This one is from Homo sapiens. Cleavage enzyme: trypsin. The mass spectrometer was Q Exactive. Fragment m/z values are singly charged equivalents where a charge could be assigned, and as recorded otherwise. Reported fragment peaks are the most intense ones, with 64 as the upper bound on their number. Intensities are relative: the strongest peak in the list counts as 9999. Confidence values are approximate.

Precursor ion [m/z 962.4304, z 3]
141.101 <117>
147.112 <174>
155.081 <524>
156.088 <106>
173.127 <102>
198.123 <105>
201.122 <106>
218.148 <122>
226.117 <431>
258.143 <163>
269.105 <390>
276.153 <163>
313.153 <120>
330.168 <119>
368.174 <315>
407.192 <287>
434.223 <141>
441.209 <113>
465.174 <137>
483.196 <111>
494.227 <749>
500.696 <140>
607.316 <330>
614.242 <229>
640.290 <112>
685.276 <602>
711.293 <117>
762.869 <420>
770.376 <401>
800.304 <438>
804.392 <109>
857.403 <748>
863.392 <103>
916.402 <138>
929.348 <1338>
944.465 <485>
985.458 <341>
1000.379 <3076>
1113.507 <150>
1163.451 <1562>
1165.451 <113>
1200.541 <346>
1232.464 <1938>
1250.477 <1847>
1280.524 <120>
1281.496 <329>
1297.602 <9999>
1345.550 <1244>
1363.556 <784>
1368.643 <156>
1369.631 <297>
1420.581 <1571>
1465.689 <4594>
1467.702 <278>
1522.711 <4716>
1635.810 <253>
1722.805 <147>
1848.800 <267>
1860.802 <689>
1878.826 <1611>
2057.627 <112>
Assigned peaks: y1 at 147.112; internal GP at 155.081; internal SI-CO at 173.127; internal SI at 201.122; internal GPA at 226.117; y2-H2O at 258.143; b2 at 269.105; y2 at 276.153; b3 at 368.174; y3 at 407.192; internal PSQQ at 441.209; b8(2+) at 465.174; b4 at 483.196; y4 at 494.227; b9(2+) at 500.696; y5 at 607.316; b5 at 614.242; y11-H2O(2+) at 640.290; b6 at 685.276; y6 at 770.376; b7 at 800.304; y7 at 857.403; b8 at 929.348; y8 at 985.458; b9 at 1000.379; y9 at 1113.507; b10 at 1163.451; y10 at 1200.541; b11-H2O at 1232.464; b11 at 1250.477; y11 at 1297.602; b12-H2O at 1345.550; b12 at 1363.556; y12 at 1368.643; b13 at 1420.581; y13 at 1465.689; y14 at 1522.711; y15 at 1635.810; y16 at 1722.805
Peptide call: MHVDMADEAYSIGPAPSQQSYLSMEK
ID confidence: near certain
Modifications: none
Mass error: -0.8 ppm
Intensity explained: 87%
Cleavages seen: 24 of 25
Source protein: Methylcrotonoyl-CoA carboxylase subunit alpha, mitochondrial (MCCC1, Q96RQ3)
Precursor neutral mass: 2884.269 Da
Termini: one end was not made by the enzyme